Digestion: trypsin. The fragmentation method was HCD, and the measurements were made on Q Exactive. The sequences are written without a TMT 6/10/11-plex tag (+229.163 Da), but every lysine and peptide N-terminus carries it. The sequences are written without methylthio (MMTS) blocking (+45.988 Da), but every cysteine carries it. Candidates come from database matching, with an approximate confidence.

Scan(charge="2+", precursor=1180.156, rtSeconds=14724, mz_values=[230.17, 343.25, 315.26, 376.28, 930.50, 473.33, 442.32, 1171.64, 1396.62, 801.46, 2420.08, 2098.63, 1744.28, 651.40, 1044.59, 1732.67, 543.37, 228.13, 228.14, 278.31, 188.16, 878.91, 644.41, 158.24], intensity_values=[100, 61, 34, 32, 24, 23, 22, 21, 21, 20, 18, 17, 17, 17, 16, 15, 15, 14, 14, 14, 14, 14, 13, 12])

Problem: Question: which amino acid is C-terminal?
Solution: Lysine (K)

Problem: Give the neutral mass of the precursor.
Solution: Result 2358.297 Da; calc: (m/z − 1.00728) × 2.

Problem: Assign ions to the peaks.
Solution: [(376.28, "y1"), (651.40, "y3"), (343.25, "b1"), (442.32, "b2"), (543.37, "b3"), (801.46, "b5"), (930.50, "b6"), (1171.64, "b8"), (315.26, "a1"), (230.17, "intact tag")]

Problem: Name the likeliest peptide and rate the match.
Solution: IVTEEEIQFYVQQFK [confident, 99%]

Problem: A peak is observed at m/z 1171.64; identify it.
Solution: m/z 1171.64 is labelled b8, which refers to the first 8 residues (IVTEEEIQ), charge 1+.

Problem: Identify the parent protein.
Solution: ADAM metallopeptidase domain 2 (ADAM2, A0A5F9DME9), residues 499 to 513.